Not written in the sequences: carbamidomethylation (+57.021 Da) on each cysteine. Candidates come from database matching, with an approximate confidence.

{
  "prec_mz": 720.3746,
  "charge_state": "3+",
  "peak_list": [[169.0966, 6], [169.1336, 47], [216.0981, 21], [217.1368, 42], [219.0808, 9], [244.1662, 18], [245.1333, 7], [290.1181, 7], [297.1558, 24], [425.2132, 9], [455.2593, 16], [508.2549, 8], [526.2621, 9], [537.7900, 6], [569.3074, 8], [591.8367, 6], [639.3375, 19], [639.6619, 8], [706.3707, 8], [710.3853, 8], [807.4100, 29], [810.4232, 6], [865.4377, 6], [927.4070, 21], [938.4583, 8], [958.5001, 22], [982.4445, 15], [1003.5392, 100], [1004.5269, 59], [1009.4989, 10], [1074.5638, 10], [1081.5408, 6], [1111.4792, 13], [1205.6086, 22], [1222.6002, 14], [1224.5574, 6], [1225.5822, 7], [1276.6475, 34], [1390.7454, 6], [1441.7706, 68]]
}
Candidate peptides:
#1 IMPAQQTIAMAPVTHNPNPK (prob. 99%)
Mods: none
Chemical formula: C94H155N27O27S2
Precursor mass error: -0.3 ppm
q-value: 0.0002
Protein match: HEAT repeat-containing protein 6 (LOC113499079, A0A7E5W3L4)
Residues: 268-287
Organism: Trichoplusia ni
Measured neutral mass: 2158.102 Da
Order not shown by the fragments: I1-M2, P3-I8, P12-V13, P17-N18, P19-K20
Fragment matches:
169.0966: internal-PA
217.1368: a2
244.1662: y2
245.1333: b2
297.1558: internal-PAQ
425.2132: internal-PAQQ
455.2593: y4
526.2621: internal-PAQQT
537.7900: y10^2
569.3074: y5
706.3707: y6
807.4100: y7
865.4377: y16-NH3^2
1003.5392: y9
1074.5638: y10
1205.6086: y11
1276.6475: y12

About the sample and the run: Species in the dataset: Spodoptera frugiperda and Trichoplusia ni. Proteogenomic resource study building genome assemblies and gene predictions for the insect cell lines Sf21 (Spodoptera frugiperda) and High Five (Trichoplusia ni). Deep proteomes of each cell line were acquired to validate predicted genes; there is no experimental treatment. Experimental condition: strain: High Five; material: cells; extract: tryptic peptides, high pH reversed-phase prefractionated; method: MaxQuant Andromeda peak list, HCD FTMS. Protease used: trypsin. Fragments with a clear isotope pattern were recalculated as singly charged ions.